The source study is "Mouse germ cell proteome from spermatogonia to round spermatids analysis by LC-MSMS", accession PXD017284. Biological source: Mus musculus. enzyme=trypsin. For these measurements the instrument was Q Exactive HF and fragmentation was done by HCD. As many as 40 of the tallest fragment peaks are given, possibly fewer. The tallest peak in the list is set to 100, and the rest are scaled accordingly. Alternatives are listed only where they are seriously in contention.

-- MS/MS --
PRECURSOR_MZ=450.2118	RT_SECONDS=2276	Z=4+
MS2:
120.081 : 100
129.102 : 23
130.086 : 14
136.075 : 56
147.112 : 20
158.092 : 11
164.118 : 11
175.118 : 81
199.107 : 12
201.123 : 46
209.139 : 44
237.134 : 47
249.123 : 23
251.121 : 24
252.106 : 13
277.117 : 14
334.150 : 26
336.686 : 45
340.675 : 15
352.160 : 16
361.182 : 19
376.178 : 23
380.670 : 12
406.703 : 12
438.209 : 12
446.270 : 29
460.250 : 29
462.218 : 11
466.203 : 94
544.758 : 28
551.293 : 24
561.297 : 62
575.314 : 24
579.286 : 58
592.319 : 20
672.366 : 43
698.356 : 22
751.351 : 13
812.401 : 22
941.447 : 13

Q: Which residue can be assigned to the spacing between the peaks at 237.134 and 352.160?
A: The difference is 115.026, which corresponds to aspartate (D), residue mass 115.027.

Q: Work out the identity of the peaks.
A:
- immonium F, 120.08
- b4, 466.20
- y1, 175.12
- y5, 561.30
- b5, 579.29
- b2, 237.13
- int TV, 201.12
- a2, 209.14
- y4, 460.25
- y9++, 544.76
- b3-H2O, 334.15
- a5, 551.29
- int FE-CO, 249.12
- y7, 812.40
- y6, 698.36
- y3, 361.18
- b3, 352.16
- y6-H2O++, 340.68
- int FE, 277.12
- int NH, 252.11
- y8, 941.45
- a4, 438.21
- y7++, 406.70
- y1-NH3, 158.09
- y8-H2O++, 462.22

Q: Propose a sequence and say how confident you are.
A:
  HVDNIMFENHTVADR (0.99)

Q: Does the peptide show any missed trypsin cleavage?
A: Count: 0.

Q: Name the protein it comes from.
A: Nuclear protein localization protein 4 homolog (Nploc4, P60670), residues 222 to 236.

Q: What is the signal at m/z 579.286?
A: The ion b5 gives the peak at m/z 579.286; it corresponds to the first 5 residues (HVDNI), charge 1+.